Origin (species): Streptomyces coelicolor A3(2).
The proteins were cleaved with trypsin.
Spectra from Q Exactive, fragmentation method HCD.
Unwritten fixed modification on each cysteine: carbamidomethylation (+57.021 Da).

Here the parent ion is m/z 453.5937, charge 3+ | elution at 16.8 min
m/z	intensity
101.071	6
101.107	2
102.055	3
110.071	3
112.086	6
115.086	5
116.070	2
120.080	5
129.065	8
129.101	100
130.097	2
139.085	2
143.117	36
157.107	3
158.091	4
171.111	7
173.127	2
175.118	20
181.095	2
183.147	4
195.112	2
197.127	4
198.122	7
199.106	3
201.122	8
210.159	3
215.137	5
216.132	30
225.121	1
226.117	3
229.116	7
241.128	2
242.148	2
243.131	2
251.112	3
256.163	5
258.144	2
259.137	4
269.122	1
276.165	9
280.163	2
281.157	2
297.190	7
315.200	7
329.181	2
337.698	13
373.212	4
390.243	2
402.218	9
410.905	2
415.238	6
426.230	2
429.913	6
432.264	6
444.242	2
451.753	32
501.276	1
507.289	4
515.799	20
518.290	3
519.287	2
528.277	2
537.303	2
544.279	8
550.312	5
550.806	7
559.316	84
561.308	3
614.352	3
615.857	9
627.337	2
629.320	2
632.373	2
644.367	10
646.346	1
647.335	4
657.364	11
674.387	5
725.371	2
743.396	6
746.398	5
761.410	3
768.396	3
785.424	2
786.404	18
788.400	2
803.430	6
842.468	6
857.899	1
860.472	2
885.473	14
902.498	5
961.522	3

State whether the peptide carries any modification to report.
Modifications to report: none.

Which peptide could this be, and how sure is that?
AGISKVEIERTR
Conf.: 0.99

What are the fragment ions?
{"175.118": "y1", "276.165": "y2", "432.264": "y3", "561.308": "y4", "281.157": "y4 2+", "674.387": "y5", "337.698": "y5 2+", "803.430": "y6", "402.218": "y6 2+", "902.498": "y7", "451.753": "y7 2+", "515.799": "y8 2+", "559.316": "y9 2+", "373.212": "y9 3+", "615.857": "y10 2+", "410.905": "y10 3+", "644.367": "y11 2+", "429.913": "y11 3+", "129.065": "b2", "242.148": "b3", "329.181": "b4", "157.107": "y1-H2O", "158.091": "y1-NH3", "259.137": "y2-NH3", "415.238": "y3-NH3", "544.279": "y4-NH3", "657.364": "y5-NH3", "785.424": "y6-H2O", "786.404": "y6-NH3", "885.473": "y7-NH3", "507.289": "y8-NH3 2+", "550.312": "y9-H2O 2+", "550.806": "y9-NH3 2+", "101.071": "a2", "143.117": "int GI-CO", "171.111": "int GI", "173.127": "int IS-CO", "198.122": "int SK-H2O", "201.122": "int IS", "215.137": "int EI-CO", "216.132": "int SK", "225.121": "int EI-H2O", "229.116": "int VE", "243.131": "int EI", "258.144": "int GIS", "297.190": "int SKV-H2O", "315.200": "int SKV", "444.242": "int SKVE", "528.277": "int EIER", "101.107": "immonium K", "102.055": "immonium E", "112.086": "immonium R-NH3"}